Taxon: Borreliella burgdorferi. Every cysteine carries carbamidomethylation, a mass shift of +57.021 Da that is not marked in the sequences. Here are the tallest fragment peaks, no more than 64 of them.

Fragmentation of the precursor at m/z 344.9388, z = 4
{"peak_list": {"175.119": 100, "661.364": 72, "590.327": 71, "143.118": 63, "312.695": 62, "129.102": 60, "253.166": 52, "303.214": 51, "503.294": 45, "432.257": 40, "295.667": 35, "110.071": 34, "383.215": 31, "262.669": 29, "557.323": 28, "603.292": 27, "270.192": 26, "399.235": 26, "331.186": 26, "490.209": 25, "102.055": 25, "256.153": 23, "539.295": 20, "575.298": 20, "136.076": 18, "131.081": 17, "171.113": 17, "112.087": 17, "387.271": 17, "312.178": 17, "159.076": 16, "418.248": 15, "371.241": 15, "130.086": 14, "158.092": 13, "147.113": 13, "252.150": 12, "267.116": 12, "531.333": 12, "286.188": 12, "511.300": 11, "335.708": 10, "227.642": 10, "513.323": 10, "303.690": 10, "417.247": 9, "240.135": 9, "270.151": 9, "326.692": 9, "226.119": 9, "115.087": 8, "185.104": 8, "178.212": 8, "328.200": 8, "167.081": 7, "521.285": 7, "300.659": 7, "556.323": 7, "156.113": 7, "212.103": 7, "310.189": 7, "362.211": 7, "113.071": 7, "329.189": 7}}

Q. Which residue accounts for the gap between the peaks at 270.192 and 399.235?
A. The gap comes to 129.043. The residue that fits is glutamate (E), residue mass 129.043.

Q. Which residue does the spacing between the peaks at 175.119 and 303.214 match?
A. Observed difference: 128.095. Matching residue: lysine (K). Residue mass: 128.095.

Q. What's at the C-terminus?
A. It is arginine (R).

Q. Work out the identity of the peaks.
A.
175.12: y1
661.36: y6
590.33: y5
143.12: internal-GI-CO
253.17: b2-NH3
303.21: y2
503.29: y4
432.26: y3
295.67: y5^2+
603.29: b5
270.19: b2
399.24: b3
331.19: y6^2+
490.21: internal-REM(ox)G
102.06: E immonium
539.30: b5-CH4SO
575.30: a5
131.08: internal-AS-CO
171.11: internal-GI
112.09: R-NH3 immonium
159.08: internal-AS
371.24: a3
158.09: y1-NH3
252.15: y4^2+
286.19: y2-NH3

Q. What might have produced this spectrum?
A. {"LREM(ox)GIASAEKR": "almost certain, 99%"}

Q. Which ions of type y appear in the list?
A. y1, y2, y3, y4, y5 and y6.